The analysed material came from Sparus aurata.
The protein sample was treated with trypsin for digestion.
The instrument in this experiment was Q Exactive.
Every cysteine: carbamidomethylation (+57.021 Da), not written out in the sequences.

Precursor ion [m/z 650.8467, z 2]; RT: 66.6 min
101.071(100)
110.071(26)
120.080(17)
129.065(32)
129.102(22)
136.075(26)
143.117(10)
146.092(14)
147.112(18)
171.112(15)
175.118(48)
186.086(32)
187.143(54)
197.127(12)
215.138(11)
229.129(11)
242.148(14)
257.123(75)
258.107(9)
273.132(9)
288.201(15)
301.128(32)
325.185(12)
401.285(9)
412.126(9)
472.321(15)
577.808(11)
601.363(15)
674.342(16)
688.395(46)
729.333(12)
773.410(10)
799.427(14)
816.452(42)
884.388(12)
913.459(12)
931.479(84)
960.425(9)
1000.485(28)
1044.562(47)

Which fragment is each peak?
  175.118 y1
  288.201 y2
  401.285 y3
  472.321 y4
  601.363 y5
  688.395 y6
  816.452 y7
  931.479 y8
  1044.562 y9
  129.065 b2
  257.123 b3
  799.427 y7-NH3
  577.808 y10-H2O^2
  101.071 a2
  229.129 a3
  186.086 int GQ
  242.148 int QL

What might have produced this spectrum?
1. AGQLDQSEALLR | 99%